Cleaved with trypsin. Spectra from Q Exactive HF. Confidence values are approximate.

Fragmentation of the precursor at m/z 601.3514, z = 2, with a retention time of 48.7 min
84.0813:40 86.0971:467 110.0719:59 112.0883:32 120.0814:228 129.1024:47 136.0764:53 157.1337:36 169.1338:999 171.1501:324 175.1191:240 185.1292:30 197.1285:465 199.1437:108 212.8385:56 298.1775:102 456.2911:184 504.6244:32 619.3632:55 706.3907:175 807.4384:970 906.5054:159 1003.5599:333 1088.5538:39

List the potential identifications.
VVPVTSYPLAR (0.99)

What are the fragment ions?
| m/z | ion |
|---|---|
| 175.1191 | y1 |
| 456.2911 | y4 |
| 619.3632 | y5 |
| 706.3907 | y6 |
| 807.4384 | y7 |
| 906.5054 | y8 |
| 1003.5599 | y9 |
| 199.1437 | b2 |
| 171.1501 | a2 |
| 157.1337 | internal-LA-28 |
| 169.1338 | internal-VP-28 |
| 185.1292 | internal-LA |
| 197.1285 | internal-VP |
| 298.1775 | internal-PVT |
| 86.0971 | imm L/I |
| 112.0883 | imm R-17 |
| 136.0764 | imm Y |

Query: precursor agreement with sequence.
That is an error of +1.3 ppm, since the calculated m/z is 601.3506.

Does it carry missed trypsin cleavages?
There are none.

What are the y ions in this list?
y1, y4, y5, y6, y7, y8 and y9.